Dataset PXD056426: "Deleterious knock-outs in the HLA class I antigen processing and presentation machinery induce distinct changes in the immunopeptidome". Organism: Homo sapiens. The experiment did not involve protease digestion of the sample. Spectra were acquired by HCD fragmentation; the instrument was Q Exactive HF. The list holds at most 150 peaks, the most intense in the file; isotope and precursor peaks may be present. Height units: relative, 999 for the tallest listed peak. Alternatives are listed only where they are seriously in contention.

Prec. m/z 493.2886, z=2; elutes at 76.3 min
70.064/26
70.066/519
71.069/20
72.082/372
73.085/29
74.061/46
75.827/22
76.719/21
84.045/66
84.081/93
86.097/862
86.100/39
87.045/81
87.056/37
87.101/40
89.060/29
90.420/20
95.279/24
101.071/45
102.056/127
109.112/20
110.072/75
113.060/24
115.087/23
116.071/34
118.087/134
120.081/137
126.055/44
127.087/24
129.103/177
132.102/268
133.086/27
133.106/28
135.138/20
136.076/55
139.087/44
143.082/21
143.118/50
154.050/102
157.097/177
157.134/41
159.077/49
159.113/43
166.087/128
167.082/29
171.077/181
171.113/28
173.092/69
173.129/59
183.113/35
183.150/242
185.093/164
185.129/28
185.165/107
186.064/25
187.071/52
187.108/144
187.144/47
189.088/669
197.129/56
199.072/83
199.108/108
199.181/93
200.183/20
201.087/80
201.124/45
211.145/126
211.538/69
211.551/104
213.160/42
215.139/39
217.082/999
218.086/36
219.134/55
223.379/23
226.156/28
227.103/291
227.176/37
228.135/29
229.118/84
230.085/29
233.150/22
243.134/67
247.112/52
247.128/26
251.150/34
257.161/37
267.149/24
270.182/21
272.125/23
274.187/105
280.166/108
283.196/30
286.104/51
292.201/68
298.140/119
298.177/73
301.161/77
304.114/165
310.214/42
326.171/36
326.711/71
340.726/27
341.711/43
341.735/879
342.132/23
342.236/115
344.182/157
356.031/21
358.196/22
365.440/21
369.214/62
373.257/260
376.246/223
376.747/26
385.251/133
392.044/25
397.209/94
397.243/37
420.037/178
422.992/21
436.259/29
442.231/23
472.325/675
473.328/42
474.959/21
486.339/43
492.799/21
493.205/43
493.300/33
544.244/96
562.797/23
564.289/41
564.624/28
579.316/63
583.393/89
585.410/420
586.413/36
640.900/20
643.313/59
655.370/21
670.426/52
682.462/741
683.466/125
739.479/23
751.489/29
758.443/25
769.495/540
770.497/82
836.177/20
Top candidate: SESPLLARI
Conf.: very high
Mods: none; Formula: C43H76N12O14; Monoisotopic mass: 984.5604 Da; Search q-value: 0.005; From protein: NUAK family SNF1-like kinase 1 (NUAK1, O60285); Protein positions: 323-331; Residues whose order the peaks leave open: S1-E2, L6-R8
Peak labels:
70.07	Imm-P
71.07	Imm-P iso1
84.05	Imm-E-H2O
86.10	Imm-L/I
102.06	Imm-E
132.10	y1
133.11	y1 iso1
157.10	internal-SP-CO
157.13	internal-LA-CO
167.08	internal-SP-H2O
183.15	internal-PL-CO
185.09	internal-SP
185.13	internal-LA
189.09	a2
199.07	b2-H2O
199.18	internal-LL-CO
200.18	internal-LL-CO iso1
211.15	internal-PL
217.08	b2
218.09	b2 iso1
227.18	internal-LL
280.17	internal-SPL-H2O
286.10	b3-H2O
298.18	internal-SPL
304.11	b3
341.74	y6 2+
342.24	y6 2+ iso1
376.25	y7-H2O 2+
376.75	y7-H2O 2+ iso1
385.25	y7 2+
472.33	y4
473.33	y4 iso1
585.41	y5
586.41	y5 iso1
682.46	y6
683.47	y6 iso1
751.49	y7-H2O
769.50	y7
770.50	y7 iso1